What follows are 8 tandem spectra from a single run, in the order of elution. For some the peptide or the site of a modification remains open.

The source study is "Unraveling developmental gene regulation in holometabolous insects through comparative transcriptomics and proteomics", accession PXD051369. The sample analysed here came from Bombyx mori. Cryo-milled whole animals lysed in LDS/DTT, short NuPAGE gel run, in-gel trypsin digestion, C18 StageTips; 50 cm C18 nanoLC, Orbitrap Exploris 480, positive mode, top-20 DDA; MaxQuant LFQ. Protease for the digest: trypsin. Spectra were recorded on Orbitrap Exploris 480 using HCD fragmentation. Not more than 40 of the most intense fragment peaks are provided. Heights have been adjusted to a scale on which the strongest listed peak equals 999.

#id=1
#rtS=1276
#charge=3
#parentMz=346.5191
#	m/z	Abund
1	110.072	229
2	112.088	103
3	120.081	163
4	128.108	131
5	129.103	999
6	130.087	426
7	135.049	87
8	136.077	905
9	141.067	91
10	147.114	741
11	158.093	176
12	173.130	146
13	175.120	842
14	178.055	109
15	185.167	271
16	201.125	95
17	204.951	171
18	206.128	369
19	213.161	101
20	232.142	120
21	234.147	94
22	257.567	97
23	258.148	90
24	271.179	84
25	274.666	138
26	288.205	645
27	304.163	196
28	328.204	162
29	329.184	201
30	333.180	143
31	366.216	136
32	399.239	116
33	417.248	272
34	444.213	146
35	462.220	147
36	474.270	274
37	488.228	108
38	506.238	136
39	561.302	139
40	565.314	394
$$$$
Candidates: {"KYGQSGEIR": 0.99}
Precursor mass error: +5.1 ppm; Backbone bonds with an ion: 5 of 8; Termini: one end was not made by the enzyme
Labelled peaks:
112.088 → imm R-NH3
136.077 → imm Y
158.093 → y1-NH3
175.120 → y1
271.179 → y2-NH3
288.205 → y2
399.239 → y3-H2O
417.248 → y3
474.270 → y4
561.302 → y5

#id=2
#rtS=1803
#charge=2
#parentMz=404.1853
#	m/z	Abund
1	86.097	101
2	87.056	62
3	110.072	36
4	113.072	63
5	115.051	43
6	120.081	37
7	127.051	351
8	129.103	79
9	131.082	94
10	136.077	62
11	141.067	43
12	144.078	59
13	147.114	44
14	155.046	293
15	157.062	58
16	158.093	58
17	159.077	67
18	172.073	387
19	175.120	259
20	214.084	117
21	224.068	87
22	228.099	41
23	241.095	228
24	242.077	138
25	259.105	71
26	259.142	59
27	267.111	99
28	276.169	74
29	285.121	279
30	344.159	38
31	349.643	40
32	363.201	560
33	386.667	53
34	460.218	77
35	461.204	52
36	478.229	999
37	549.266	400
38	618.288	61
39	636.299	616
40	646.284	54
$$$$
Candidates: {"GNSADSTR": 0.99}
Precursor mass error: +5.2 ppm; Backbone bonds with an ion: 6 of 7; Termini: one end was not made by the enzyme
Labelled peaks:
87.056 → imm N
131.082 → int. SA-CO
141.067 → int. SA-H2O
144.078 → a2
155.046 → b2-NH3
158.093 → y1-NH3
159.077 → int. SA
172.073 → b2
175.120 → y1
241.095 → b3-H2O
242.077 → b3-NH3
259.105 → b3
259.142 → y2-NH3
276.169 → y2
363.201 → y3
460.218 → y4-H2O
461.204 → y4-NH3
478.229 → y4
549.266 → y5
618.288 → y6-H2O
636.299 → y6

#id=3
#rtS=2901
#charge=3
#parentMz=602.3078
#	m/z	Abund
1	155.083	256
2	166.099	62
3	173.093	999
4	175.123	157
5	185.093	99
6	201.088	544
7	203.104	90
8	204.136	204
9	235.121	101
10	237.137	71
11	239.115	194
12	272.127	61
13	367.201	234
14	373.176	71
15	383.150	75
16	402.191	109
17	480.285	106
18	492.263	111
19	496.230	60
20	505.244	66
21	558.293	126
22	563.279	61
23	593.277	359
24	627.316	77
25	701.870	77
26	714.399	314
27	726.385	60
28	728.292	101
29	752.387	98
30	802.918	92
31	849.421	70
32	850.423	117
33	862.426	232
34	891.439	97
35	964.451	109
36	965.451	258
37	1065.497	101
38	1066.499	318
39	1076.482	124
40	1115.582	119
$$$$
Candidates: no confident match

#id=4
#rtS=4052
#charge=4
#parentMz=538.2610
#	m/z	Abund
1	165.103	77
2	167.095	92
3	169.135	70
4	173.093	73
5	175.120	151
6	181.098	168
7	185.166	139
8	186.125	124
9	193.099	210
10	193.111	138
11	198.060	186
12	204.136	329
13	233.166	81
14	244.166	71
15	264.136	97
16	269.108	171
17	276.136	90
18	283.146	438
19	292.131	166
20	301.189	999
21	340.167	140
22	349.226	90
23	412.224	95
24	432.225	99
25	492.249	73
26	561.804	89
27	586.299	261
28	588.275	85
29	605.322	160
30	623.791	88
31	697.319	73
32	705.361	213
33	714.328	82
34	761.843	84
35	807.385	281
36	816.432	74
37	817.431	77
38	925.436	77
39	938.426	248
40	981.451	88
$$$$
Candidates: {"FYQYIHDQVGH[Carbamidomethyl]GAFEPGK": 0.15, "FYQYIH[Carbamidomethyl]DQVGHGAFEPGK": 0.10, "[Carbamidomethyl]-FYQYIHDQVGHGAFEPGK": 0.10}
The site of the modification is ambiguous.
Labelled peaks for the first candidate:
186.125 → y2-H2O
204.136 → y2
276.136 → int. GAF
283.146 → a2
301.189 → y3
412.224 → y4-H2O
705.361 → y7
714.328 → b11-H2O^2
925.436 → b15^2

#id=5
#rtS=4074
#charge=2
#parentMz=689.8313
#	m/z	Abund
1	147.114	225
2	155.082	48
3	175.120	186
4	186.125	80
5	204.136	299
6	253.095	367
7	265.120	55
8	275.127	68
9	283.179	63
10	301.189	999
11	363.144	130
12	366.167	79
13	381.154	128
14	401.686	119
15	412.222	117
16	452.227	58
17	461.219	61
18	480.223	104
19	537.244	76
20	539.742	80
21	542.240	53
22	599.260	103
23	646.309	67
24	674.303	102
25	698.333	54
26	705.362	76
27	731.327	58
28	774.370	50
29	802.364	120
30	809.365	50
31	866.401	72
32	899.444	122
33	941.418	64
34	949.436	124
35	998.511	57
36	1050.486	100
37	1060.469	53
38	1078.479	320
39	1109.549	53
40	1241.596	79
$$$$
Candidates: {"HDQVGHGAFEPGK": 0.99}
Precursor mass error: +4.0 ppm; Backbone bonds with an ion: 12 of 12; Termini: one end was not made by the enzyme
Labelled peaks:
147.114 → y1
155.082 → int. PG
186.125 → y2-H2O
204.136 → y2
253.095 → b2
283.179 → y3-H2O
301.189 → y3
363.144 → b3-H2O
366.167 → b7^2
381.154 → b3
401.686 → b8^2
412.222 → y4-H2O
452.227 → a4
480.223 → b4
537.244 → b5
539.742 → b10^2
646.309 → a6
674.303 → b6
705.362 → y7
731.327 → b7
774.370 → a8
802.364 → b8
899.444 → y9
949.436 → b9
998.511 → y10
1050.486 → a10
1060.469 → b10-H2O
1078.479 → b10
1109.549 → y11-NH3
1241.596 → y12

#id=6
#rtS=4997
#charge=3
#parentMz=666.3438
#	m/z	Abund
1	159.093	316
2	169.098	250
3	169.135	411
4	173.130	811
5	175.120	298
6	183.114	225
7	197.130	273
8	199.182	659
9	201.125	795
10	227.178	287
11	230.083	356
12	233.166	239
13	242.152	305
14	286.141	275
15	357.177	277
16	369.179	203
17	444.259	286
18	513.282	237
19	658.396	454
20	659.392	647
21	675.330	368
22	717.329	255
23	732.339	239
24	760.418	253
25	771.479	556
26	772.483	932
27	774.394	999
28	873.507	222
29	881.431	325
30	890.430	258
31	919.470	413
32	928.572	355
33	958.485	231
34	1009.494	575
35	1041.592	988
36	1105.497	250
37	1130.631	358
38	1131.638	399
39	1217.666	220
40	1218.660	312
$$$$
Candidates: unassigned

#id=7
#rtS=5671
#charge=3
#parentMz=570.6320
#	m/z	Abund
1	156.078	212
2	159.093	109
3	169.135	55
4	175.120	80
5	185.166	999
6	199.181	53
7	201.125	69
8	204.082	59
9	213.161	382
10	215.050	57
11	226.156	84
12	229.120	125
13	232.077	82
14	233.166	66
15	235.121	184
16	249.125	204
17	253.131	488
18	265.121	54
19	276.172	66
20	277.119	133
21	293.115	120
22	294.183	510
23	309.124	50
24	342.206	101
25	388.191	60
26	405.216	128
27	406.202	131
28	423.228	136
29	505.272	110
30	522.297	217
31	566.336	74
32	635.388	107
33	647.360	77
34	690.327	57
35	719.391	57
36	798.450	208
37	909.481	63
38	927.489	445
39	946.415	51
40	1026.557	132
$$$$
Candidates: {"AC[Carbamidomethyl]SEKPLC[Carbamidomethyl]VVSILPH": 0.85}
Precursor mass error: +5.9 ppm; Backbone bonds with an ion: 5 of 14; Termini: one end was not made by the enzyme
Labelled peaks:
156.078 → y1
204.082 → a2
232.077 → b2
235.121 → y2-H2O
253.131 → y2
566.336 → y5
946.415 → b8

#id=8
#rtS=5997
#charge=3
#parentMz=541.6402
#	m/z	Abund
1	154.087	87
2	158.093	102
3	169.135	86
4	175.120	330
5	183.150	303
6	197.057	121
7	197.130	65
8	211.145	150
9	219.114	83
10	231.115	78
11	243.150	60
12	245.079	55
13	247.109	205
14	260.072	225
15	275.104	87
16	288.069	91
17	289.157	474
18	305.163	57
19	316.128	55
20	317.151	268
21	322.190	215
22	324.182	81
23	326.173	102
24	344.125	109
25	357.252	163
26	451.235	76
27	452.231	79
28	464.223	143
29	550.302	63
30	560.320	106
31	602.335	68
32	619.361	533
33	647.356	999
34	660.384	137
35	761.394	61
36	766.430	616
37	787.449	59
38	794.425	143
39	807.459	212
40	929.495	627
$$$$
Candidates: unidentified